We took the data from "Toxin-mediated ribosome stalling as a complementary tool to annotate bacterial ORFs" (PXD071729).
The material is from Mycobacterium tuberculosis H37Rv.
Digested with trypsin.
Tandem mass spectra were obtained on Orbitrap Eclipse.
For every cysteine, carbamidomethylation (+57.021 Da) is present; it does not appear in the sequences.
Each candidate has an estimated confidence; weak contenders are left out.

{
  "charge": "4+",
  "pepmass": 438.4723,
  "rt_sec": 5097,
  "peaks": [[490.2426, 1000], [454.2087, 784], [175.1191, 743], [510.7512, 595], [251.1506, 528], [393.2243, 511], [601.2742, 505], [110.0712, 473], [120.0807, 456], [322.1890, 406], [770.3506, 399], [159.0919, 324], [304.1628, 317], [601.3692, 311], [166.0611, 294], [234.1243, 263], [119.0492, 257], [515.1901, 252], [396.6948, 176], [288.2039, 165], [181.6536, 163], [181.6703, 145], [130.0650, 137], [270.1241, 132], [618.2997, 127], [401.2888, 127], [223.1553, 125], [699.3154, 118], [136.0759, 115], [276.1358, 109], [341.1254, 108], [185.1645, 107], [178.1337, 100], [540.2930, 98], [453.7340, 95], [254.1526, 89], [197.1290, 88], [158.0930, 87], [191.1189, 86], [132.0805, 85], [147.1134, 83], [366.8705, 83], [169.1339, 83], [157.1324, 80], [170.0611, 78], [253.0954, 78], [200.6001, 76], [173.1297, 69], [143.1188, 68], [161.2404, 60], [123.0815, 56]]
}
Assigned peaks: 175.1191 y1 +R, 304.1628 y2 +E, 490.2426 y3 +W, 618.2997 y4 +Q, 251.1506 b2 +IH, 322.1890 b3 +A, 393.2243 b4 +A, 510.7512 b9^2, 158.0930 y1-NH3, 601.2742 y4-NH3, 223.1553 a2, 515.1901 int(HFDD), 110.0712 immonium H, 120.0807 immonium F, 159.0919 immonium W
Likeliest peptide: IHAAIHFDDLQWER
ID confidence: 99%
Other possibilities: none
PTMs: none
Source protein: Probable dehydrogenase/reductase (Rv0439c, O53726)
Residues: 162-175
Order not fixed by the main ion series: I1-H2, I5-D9